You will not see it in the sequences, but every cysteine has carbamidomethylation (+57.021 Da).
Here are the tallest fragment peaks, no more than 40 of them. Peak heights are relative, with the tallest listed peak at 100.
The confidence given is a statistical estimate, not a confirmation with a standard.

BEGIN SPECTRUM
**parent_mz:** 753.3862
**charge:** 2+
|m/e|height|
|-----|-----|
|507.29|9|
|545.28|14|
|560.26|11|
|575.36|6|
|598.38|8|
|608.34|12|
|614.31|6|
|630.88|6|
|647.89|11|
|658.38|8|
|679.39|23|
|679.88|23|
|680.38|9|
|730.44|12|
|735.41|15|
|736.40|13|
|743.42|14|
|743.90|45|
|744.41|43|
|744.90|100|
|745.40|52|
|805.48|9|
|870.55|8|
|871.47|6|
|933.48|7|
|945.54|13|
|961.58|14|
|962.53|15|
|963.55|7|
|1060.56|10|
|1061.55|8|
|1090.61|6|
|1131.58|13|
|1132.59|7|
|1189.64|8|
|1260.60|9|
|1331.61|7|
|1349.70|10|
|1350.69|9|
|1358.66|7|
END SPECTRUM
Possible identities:
1. RCVELFQNANVR (0.99)
Formula: C63H104N22O19S
Monoisotopic mass: 1504.7569 Da
Intensity explained: 20%
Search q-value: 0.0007
Species: Acidithiobacillus caldus
Fragment matches:
| m/z | ion |
|---|---|
| 743.90 | p-H2O(2+) |
| 961.58 | y8 |
| 545.28 | b4 |
| 1349.70 | y11 |
| 805.48 | b6 |
| 1350.69 | y11 13C |
| 658.38 | b5 |
| 1189.64 | y10 |
| 933.48 | b7 |

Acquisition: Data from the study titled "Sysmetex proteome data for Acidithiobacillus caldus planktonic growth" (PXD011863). Species of origin: Acidithiobacillus caldus. Experimental condition: material: planktonic cells. Enzyme used for proteolysis: trypsin. The mass spectrometer was LTQ Orbitrap Elite. Fragments were measured at unit resolution, so match them within 0.5 m/z.